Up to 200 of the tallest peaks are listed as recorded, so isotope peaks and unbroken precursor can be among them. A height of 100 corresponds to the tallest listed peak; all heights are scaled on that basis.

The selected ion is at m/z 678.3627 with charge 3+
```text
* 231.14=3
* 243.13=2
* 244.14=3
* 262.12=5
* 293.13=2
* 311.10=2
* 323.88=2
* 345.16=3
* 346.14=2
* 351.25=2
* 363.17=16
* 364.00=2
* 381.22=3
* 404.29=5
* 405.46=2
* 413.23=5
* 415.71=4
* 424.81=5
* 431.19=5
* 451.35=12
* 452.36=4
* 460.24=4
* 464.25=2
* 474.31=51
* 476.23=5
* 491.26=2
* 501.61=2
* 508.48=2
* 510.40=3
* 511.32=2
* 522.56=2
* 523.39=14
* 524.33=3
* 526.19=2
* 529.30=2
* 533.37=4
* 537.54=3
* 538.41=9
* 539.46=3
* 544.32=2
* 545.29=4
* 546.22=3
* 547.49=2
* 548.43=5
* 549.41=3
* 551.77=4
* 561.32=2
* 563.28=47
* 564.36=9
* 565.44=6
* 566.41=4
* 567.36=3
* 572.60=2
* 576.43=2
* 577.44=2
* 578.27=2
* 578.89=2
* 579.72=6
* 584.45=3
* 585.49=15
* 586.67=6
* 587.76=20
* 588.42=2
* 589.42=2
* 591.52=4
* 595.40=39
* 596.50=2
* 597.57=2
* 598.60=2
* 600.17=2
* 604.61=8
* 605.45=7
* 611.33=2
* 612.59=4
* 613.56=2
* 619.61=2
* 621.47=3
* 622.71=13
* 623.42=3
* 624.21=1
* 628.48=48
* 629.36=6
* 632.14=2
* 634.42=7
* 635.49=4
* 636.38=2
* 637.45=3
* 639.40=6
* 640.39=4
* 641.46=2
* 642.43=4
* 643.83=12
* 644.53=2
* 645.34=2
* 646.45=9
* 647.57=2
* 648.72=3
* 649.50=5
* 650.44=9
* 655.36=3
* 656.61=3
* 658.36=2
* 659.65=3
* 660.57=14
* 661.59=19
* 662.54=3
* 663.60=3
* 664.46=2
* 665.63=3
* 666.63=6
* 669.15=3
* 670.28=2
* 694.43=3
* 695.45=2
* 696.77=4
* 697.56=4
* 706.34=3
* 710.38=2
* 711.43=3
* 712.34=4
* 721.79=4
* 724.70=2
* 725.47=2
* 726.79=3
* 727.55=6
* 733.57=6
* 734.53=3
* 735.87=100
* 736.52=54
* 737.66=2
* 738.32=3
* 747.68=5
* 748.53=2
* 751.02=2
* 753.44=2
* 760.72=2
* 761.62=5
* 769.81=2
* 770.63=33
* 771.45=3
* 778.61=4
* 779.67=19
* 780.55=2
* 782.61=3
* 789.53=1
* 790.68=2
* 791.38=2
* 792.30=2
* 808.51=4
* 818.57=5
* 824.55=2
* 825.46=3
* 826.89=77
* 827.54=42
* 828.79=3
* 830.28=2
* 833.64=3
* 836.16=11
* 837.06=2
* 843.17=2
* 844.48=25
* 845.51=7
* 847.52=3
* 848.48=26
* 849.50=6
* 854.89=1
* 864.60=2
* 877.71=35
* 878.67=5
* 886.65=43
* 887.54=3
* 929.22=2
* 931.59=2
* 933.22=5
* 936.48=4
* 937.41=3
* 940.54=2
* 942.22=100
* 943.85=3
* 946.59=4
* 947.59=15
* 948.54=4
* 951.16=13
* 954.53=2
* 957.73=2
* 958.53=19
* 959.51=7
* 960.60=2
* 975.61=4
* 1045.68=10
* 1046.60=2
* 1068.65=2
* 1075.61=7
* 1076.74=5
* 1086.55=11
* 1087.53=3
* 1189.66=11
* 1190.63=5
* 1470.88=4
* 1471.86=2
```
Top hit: (+304.21)-VELSDVQNPAISITEN [high, 99%]
Modifications: a TMTpro tag on the N-terminus
Formula: C81[13C]7H146N20[15N]2O32
Theoretical neutral mass: 2032.0649 Da
Backbone bonds with an ion: 13 of 15
From protein: Very-long-chain (3R)-3-hydroxyacyl-CoA dehydratase 3 (HACD3, Q9P035)
Measured neutral mass: 2032.066 Da
Specificity: one end was not made by the enzyme
Identified fragments: y(2)-H2O = 244.14, y(2) = 262.12, y(3)-H2O = 345.16, y(3) = 363.17, y(3) M+1 = 364.00, b(1) = 404.29, b(1) M+1 = 405.46, b(6)++ = 474.31, y(4) = 476.23, b(2) = 533.37, b(7)++ = 538.41, y(5)-H2O = 545.29, y(5) = 563.28, y(5) M+1 = 564.36, b(8)++ = 595.40, b(3)-H2O = 628.48, b(3)-H2O M+1 = 629.36, b(9)++ = 643.83, b(3) = 646.45, b(3) M+1 = 647.57, y(6)-H2O = 658.36, b(11)++ = 735.87, b(12)-H2O++ = 770.63, b(12)++ = 779.67, b(13)-H2O++ = 826.89, b(13)++ = 836.16, y(8) = 844.48, y(8) M+1 = 845.51, b(5) = 848.48, b(5) M+1 = 849.50, b(14)-H2O++ = 877.71, b(14)++ = 886.65, b(15)-H2O++ = 942.22, b(6) = 947.59, b(6) M+1 = 948.54, b(15)++ = 951.16, y(9) = 958.53, y(9) M+1 = 959.51, b(7) = 1075.61, b(7) M+1 = 1076.74, y(10) = 1086.55, y(10) M+1 = 1087.53, b(8) = 1189.66, b(8) M+1 = 1190.63, b(11) = 1470.88, b(11) M+1 = 1471.86

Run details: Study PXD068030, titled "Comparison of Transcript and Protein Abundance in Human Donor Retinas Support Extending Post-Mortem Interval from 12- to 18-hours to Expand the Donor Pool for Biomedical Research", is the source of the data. Taxon: Homo sapiens. Sample conditions: material: retina (macular punch inferior to fovea); mixed in multiplex: post-mortem interval 12 h and 18 h, 7 donors; fraction: high pH fraction 21% acetonitrile. Proteins were proteolysed with trypsin. For these measurements the instrument was Orbitrap Eclipse and fragmentation was done by CID. Expect fragment mass errors of up to 0.5 m/z.